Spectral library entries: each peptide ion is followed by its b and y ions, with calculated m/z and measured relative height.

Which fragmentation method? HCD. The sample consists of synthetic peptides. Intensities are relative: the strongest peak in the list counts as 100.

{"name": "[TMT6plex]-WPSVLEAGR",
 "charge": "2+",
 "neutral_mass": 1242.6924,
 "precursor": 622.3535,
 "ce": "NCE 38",
 "peak_mz": [175.119,232.140,303.178,414.732,416.250,432.220,545.304,600.334,644.373,699.403,731.405,812.487,828.457,941.529,1012.567,1069.588],
 "I": [23,4,42,2,70,4,5,8,3,23,6,12,100,11,2,4],
 "assignment": ["y1+","y2+","y3+","y8++","b1+","y4+","y5+","b3+","y6+","b4+","y7+","b5+","y8+","b6+","b7+","b8+"]}

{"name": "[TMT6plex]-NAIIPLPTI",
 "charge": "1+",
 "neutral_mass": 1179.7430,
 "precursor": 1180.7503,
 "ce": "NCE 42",
 "peak_mz": [233.150,330.202,344.213,415.250,528.334,641.418],
 "I": [5,6,41,100,51,10],
 "assignment": ["y2+","y3+","b1+","b2+","b3+","b4+"]}

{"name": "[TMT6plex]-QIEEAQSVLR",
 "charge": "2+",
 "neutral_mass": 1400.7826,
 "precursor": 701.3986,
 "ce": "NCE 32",
 "peak_mz": [175.119,288.203,358.229,387.271,471.313,474.303,600.355,602.362,673.399,729.398,800.435,802.442,928.494,931.484,1015.526,1044.568,1114.594,1227.678],
 "I": [92,10,100,6,34,10,42,8,55,68,42,38,32,50,40,76,20,28],
 "assignment": ["y1+","y2+","b1+","y3+","b2+","y4+","b3+","y5+","y6+","b4+","b5+","y7+","b6+","y8+","b7+","y9+","b8+","b9+"]}

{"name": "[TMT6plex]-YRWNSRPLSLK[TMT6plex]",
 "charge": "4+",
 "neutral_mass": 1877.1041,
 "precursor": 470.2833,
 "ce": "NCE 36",
 "peak_mz": [245.184,275.171,364.868,368.211,376.276,393.234,393.768,425.232,434.914,463.924,468.748,489.360,495.967,501.619,515.335,546.799,549.335,572.356,576.392,665.396,689.476,695.383,735.414,751.925,786.529],
 "I": [2,15,5,3,100,7,2,10,3,10,13,36,2,2,12,4,5,19,42,18,6,4,6,5,13],
 "assignment": ["y2++","b2++","b6+++","b3++","y1+","b1+","y5++","b4++","b8+++","b9+++","b5++","y2+","y10+++","b10+++","y7++","b6++","b2+","y8++","y3+","y9++","y4+","b9++","b3+","b10++","y5+"]}

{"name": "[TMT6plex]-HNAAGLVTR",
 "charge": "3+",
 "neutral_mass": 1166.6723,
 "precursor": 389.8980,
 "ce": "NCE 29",
 "peak_mz": [175.119,184.118,241.140,276.167,276.658,312.177,340.688,367.229,375.235,481.272,488.319,545.341,552.309,616.378,623.346,680.368,687.415],
 "I": [12,4,100,13,74,4,8,36,28,25,11,67,8,37,2,10,7],
 "assignment": ["y1+","b1++","b2++","y2+","b3++","b4++","b5++","b1+","y3+","b2+","y4+","y5+","b3+","y6+","b4+","b5+","y7+"]}